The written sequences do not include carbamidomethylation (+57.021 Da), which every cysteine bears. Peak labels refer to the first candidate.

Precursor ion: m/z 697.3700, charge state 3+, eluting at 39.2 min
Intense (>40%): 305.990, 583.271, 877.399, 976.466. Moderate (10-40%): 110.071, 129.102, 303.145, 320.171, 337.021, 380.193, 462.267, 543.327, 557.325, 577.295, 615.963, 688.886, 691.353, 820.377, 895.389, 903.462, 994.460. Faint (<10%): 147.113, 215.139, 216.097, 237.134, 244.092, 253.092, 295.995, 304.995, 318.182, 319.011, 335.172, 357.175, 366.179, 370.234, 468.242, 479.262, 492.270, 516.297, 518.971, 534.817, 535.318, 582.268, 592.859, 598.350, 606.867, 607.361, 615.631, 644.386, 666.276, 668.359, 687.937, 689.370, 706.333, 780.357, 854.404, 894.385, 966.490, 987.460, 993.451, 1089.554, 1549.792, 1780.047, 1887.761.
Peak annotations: 462.267 (y4), 577.295 (y5 +D), 706.333 (y6 +E), 820.377 (y7 +N), 877.399 (y8 +G), 976.466 (y9 +V), 1089.554 (y10 +I), 320.171 (b2 +YR), 516.297 (b4 +PV), 644.386 (b5 +K), 557.325 (b9^2), 606.867 (b10^2 +V), 303.145 (b2-17), 370.234 (b6-18^2), 492.270 (b8-17^2), 598.350 (b10-17^2), 357.175 (internal LNE)
Proposed peptide: YRPVKLNEIVGNEDTVSR selected as M+1 [high]
PTMs: none
Chemical formula: C90H149N27O30
Share of listed intensity explained: 39%
Source protein: Replication factor C subunit 2 (RFC2, P35250)

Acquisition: The material is from Homo sapiens. Proteins were digested with trypsin. Precursor fragmentation: HCD.